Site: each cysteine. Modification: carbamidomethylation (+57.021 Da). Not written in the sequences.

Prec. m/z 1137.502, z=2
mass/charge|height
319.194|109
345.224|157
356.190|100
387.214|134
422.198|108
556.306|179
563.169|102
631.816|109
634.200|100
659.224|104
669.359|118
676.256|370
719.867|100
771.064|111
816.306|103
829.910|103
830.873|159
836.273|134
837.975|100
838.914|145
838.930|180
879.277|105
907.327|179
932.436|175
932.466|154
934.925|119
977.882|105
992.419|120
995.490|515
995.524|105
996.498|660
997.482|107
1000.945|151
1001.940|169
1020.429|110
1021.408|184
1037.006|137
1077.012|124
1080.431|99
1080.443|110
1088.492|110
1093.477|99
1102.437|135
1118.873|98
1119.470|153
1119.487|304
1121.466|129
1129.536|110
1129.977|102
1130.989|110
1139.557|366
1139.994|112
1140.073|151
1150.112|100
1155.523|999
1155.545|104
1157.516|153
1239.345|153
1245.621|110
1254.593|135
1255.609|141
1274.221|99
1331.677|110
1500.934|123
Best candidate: CINCGACALVCPQDFYAVR
How sure: high
Monoisotopic mass: 2272.9850 Da | Matched intensity: 32% | Cleavages seen: 8 of 18 | Organism: Candidatus Lokiarchaeum | Precursor neutral mass: 2272.989 Da | Stretches of unproven order: C1-I2, N3-A6, P12-Y16, A17-R19
Matched peaks:
y3	345.224
b6-NH3	659.224
b6	676.256
y12^2+	719.867
b7	836.273
b8	907.327
y16-H2O^2+	934.925
y17-NH3^2+	992.419
y8	995.490
y17^2+	1000.945
b10-NH3	1102.437
b10	1119.470
y9	1155.523
y10	1254.593

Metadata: Sampled organism(s): Candidatus Lokiarchaeum ossiferum. Conditions of this sample: material: formaldehyde-crosslinked cell lysate; treatment: IgG beads (control); extract: immunoprecipitation, on-bead digest. Digestion protease: trypsin. Recorded on timsTOF HT.